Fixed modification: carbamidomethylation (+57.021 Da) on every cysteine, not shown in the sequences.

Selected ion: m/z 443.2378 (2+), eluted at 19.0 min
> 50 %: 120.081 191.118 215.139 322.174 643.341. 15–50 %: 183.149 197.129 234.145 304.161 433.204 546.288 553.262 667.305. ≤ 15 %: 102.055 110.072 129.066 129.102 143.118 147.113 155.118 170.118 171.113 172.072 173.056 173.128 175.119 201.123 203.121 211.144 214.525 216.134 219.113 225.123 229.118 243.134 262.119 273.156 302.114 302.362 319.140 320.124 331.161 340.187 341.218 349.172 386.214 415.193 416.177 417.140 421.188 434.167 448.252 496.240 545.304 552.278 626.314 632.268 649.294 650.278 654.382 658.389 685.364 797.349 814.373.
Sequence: EIPLEER 98%
PTMs: none | Mass error: +0.8 ppm | Bonds covered: 5 of 6 | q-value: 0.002 | Protein: Outer-membrane lipoprotein LolB (lolB, A0A128STQ0) | Protein positions: 32-38 | Organism: Legionella pneumophila | Observed mass: 884.461 Da | Residues whose order the peaks leave open: E1-I2
Fragment annotation:
102.055	a1+
175.119	y1+
183.149	int. IP-CO
211.144	int. IP
215.139	a2+
225.123	b2-H2O+
243.134	b2+
304.161	y2+
322.174	y5++
340.187	b3+
415.193	y3-H2O+
416.177	y3-NH3+
433.204	y3+
546.288	y4+
626.314	y5-NH3+
643.341	y5+

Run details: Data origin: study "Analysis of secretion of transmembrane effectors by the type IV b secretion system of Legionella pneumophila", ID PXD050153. The sample comes from Legionella pneumophila. The study asks how transmembrane-domain effectors of Legionella pneumophila are secreted by the type IVb (Dot/Icm) secretion system. Bacterial crude membranes were separated on a sucrose density gradient into 12 fractions, and fractions were analysed by in-gel digestion and LC-MS/MS to profile effector localisation. Some inner membrane samples were urea-extracted before analysis. Proteolysis: trypsin. Note that the data were acquired on Q Exactive with HCD fragmentation.